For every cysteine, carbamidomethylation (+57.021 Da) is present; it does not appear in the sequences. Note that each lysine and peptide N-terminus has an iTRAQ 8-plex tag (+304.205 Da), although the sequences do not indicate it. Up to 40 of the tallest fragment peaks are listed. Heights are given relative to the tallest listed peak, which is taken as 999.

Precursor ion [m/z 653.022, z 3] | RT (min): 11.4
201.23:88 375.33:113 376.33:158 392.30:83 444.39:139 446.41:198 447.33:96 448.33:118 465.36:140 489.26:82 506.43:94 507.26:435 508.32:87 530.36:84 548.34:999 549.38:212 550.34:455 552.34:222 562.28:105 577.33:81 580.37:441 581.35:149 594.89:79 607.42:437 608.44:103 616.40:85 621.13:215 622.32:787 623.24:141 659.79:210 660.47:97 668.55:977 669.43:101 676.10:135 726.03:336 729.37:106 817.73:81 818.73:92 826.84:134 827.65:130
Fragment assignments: 607.42 is y2 | 668.55 is y8²⁺ | 726.03 is y9²⁺ | 392.30 is b1 | 507.26 is b2 | 622.32 is b3 | 676.10 is b9²⁺ | 594.89 is b10³⁺ | 489.26 is b2-H2O | 508.32 is b2 iso1 | 608.44 is y2 iso1 | 623.24 is b3 iso1
Peptide call: SDDNRESLEKR - 99%
Explained intensity: 42%
Source protein: UMP-CMP kinase (Cmpk1, Q4KM73)
Order not shown by the fragments: N4-E9

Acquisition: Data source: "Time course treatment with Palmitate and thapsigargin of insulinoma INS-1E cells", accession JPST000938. Sample: Rattus rattus. Recorded for this sample: material: INS-1E insulinoma cells; strain: INS-1E. Digestion: trypsin. For these measurements the instrument was LTQ Orbitrap Velos and fragmentation was done by CID. Fragment masses are of low resolution, good to about 0.5 m/z.